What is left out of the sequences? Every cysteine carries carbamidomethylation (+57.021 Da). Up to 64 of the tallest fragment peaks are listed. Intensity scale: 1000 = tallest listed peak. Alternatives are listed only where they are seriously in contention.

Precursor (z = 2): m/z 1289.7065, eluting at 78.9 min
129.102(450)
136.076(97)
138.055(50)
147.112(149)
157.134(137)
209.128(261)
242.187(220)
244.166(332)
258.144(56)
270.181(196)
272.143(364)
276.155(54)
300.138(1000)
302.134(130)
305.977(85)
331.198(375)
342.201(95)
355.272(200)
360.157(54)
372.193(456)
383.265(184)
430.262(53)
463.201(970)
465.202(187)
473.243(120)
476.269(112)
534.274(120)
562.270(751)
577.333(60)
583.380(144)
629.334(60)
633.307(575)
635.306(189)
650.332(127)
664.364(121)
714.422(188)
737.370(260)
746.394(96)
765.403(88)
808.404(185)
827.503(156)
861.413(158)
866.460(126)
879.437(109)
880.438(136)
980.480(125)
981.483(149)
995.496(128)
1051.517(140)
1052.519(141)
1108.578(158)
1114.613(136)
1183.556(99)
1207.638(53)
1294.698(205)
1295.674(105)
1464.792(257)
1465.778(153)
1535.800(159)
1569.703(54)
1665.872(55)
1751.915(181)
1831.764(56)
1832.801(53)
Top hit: IKLIDMLSEAGLSVIETTSFVSPK 0.99
Formula: C116H196N26O37S | Precursor error: +0.4 ppm | Intensity explained: 33% | Cleavages seen: 18 of 23 | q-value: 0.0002 | From protein: Hydroxymethylglutaryl-CoA lyase, mitochondrial (HMGCL, P35914) | Residues: 57-80 | Protein's organism: Homo sapiens | Observed mass: 2577.398 Da
Fragment annotation:
129.102(450) (y1-H2O)
136.076(97) (none)
138.055(50) (none)
147.112(149) (y1)
157.134(137) (none)
209.128(261) (none)
242.187(220) (b2)
244.166(332) (y2)
258.144(56) (internal-GLS)
270.181(196) (none)
272.143(364) (none)
276.155(54) (none)
300.138(1000) (none)
302.134(130) (none)
305.977(85) (none)
331.198(375) (y3)
342.201(95) (internal-LID)
355.272(200) (b3)
360.157(54) (internal-IDM)
372.193(456) (none)
383.265(184) (none)
430.262(53) (y4)
463.201(970) (none)
465.202(187) (none)
473.243(120) (internal-LIDM)
476.269(112) (none)
534.274(120) (none)
562.270(751) (none)
577.333(60) (y5)
583.380(144) (b5)
629.334(60) (none)
633.307(575) (none)
635.306(189) (none)
650.332(127) (none)
664.364(121) (y6)
714.422(188) (b6)
737.370(260) (none)
746.394(96) (none)
765.403(88) (y7)
808.404(185) (none)
827.503(156) (b7)
861.413(158) (none)
866.460(126) (y8)
879.437(109) (none)
880.438(136) (none)
980.480(125) (none)
981.483(149) (none)
995.496(128) (y9)
1051.517(140) (none)
1052.519(141) (none)
1108.578(158) (y10)
1114.613(136) (b10)
1183.556(99) (none)
1207.638(53) (y11)
1294.698(205) (y12)
1295.674(105) (none)
1464.792(257) (y14)
1465.778(153) (none)
1535.800(159) (none)
1569.703(54) (none)
1665.872(55) (none)
1751.915(181) (y17)
1831.764(56) (none)
1832.801(53) (none)

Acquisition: The sample analysed here came from Homo sapiens. Recorded for this sample: run type: fraction series; material: kidney cortex biopsy, pooled; fraction: gel slice 17. The peptides result from digestion with trypsin. MS instrument: Q Exactive HF.